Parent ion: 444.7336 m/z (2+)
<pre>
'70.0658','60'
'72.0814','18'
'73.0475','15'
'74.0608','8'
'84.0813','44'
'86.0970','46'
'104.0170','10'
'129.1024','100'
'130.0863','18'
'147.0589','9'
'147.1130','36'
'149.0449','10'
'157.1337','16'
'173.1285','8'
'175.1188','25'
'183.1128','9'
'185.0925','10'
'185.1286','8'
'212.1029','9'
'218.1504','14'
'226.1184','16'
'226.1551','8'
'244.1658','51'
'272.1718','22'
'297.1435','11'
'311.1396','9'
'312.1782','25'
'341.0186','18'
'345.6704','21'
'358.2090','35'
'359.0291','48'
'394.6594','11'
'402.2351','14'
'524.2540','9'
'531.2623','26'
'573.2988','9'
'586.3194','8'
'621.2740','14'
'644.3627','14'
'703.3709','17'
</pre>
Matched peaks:
129.1024 → y1-H2O
70.0658 → immonium P
86.0970 → immonium L/I
84.0813 → immonium K-NH3
147.1130 → y1
358.2090 → y3
531.2623 → b4
130.0863 → y1-NH3
147.0589 → a1
586.3194 → y5
Possible sequences:
1. C(pam)KLDPNK, low

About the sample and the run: The specimen is from Homo sapiens. Recorded for this sample: material: cells; extract: anti-Flag immunoprecipitation. Digested with trypsin. MS instrument: Q Exactive HF | fragmentation: HCD.